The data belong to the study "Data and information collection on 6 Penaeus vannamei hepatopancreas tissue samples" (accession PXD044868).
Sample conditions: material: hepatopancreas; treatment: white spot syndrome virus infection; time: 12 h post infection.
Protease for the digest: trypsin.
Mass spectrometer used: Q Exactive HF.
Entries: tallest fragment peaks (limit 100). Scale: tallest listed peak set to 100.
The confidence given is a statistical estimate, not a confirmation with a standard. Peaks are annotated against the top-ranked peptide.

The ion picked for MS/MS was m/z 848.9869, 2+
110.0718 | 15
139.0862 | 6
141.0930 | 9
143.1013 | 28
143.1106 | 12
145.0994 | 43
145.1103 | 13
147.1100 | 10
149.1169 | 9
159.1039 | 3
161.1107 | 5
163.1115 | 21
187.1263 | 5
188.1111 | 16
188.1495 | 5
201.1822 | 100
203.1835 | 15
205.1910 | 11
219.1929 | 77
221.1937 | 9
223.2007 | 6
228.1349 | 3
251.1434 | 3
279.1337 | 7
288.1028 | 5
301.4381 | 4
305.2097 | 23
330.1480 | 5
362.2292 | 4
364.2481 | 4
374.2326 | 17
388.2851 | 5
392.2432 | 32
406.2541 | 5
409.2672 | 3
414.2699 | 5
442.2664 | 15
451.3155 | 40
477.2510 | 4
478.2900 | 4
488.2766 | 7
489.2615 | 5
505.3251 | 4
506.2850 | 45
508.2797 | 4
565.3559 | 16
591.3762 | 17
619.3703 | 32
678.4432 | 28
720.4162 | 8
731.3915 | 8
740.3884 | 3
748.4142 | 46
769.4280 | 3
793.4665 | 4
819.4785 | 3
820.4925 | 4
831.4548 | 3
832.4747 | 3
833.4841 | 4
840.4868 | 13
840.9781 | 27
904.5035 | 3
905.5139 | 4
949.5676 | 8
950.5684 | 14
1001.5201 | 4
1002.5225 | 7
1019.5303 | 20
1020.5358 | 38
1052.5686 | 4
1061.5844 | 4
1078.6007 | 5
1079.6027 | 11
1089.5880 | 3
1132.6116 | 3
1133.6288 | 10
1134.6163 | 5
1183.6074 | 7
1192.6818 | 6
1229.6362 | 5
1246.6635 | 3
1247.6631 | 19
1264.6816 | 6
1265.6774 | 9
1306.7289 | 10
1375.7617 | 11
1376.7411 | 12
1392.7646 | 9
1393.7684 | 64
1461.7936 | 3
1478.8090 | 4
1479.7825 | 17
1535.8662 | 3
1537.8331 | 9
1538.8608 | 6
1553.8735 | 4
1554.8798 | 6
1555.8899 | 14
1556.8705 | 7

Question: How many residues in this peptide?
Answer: 10 residues long.

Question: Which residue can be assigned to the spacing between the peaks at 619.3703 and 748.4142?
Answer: The match is glutamate (E): gap 129.0439, residue mass 129.0426.

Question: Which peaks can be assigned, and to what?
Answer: 451.3155 [y1 +K(itraq8)], 565.3559 [y2 +N], 678.4432 [y3 +L], 793.4665 [y4 +D], 949.5676 [y6 +VG], 1078.6007 [y7 +E], 392.2432 [b1 +(itraq8)-S], 506.2850 [b2 +N], 619.3703 [b3 +I], 748.4142 [b4 +E], 904.5035 [b6 +VG], 1019.5303 [b7 +D], 1132.6116 [b8 +L], 1246.6635 [b9 +N], 832.4747 [y5-H2O], 1061.5844 [y7-NH3], 488.2766 [b2-H2O], 489.2615 [b2-NH3], 731.3915 [b4-NH3], 1001.5201 [b7-H2O], 1229.6362 [b9-NH3], 364.2481 [a1], 478.2900 [a2], 591.3762 [a3], 720.4162 [a4], 305.2097 [tag ion]

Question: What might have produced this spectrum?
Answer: (itraq8)-SNIEVGDLNK(itraq8), 99%

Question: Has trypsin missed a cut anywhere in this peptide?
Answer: No, none.

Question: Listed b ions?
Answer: b1, b2, b3, b4, b6, b7, b8 and b9.